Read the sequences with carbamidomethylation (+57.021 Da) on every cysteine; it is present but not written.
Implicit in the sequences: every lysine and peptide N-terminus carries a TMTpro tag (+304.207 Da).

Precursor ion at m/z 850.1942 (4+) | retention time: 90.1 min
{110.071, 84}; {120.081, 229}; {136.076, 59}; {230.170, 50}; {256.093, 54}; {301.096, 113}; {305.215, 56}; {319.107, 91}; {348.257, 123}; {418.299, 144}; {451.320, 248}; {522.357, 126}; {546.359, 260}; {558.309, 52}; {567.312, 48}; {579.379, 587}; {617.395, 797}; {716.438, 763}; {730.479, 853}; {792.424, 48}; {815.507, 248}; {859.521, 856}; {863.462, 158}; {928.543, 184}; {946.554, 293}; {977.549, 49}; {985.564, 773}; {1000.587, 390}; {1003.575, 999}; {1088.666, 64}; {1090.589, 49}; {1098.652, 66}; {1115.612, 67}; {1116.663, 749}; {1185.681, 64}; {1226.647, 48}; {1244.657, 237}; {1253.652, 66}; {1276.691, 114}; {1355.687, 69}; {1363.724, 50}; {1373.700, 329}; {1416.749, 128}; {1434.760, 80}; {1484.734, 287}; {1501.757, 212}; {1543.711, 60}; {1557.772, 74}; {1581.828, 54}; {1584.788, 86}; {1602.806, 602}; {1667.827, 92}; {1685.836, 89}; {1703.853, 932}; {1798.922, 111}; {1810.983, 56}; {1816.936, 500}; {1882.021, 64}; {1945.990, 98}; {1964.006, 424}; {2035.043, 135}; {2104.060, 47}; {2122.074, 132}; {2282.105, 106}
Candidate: LQALESGLCSAFLTTQEEDGQVHGAK, probability 99%
Modifications: only the fixed ones
Monoisotopic mass: 3396.7481 Da
Precursor error: -0.1 ppm
Explained intensity: 93%
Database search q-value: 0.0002
Fragment ions: immonium H (110.071), immonium F (120.081), int CSA-H2O (301.096), cleaved tag (305.215), int CSA (319.107), b1 (418.299), y1 (451.320), y2 (522.357), b2 (546.359), y8^2 (558.309), y3 (579.379), b3 (617.395), y4 (716.438), b4 (730.479), y5 (815.507), b5 (859.521), b6-H2O (928.543), b6 (946.554), b7-H2O (985.564), y7 (1000.587), b7 (1003.575), a8 (1088.666), b8-H2O (1098.652), y8 (1115.612), b8 (1116.663), y9-H2O (1226.647), y9 (1244.657), b9 (1276.691), y10-H2O (1355.687), b10 (1363.724), y10 (1373.700), b11-H2O (1416.749), b11 (1434.760), y11-NH3 (1484.734), y11 (1501.757), b12 (1581.828), y12-H2O (1584.788), y12 (1602.806), y13-H2O (1685.836), y13 (1703.853), y14-H2O (1798.922), y14 (1816.936), y15-H2O (1945.990), y15 (1964.006), y16 (2035.043), y17-H2O (2104.060), y17 (2122.074), y18 (2282.105)

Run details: The sample comes from Rattus norvegicus. Experimental condition: material: hippocampus; time: aged (70 weeks old at start); tmt mix: ethanol gavage and water gavage rats; fraction: 4. The protein sample was treated with trypsin for digestion. Acquired on Q Exactive HF.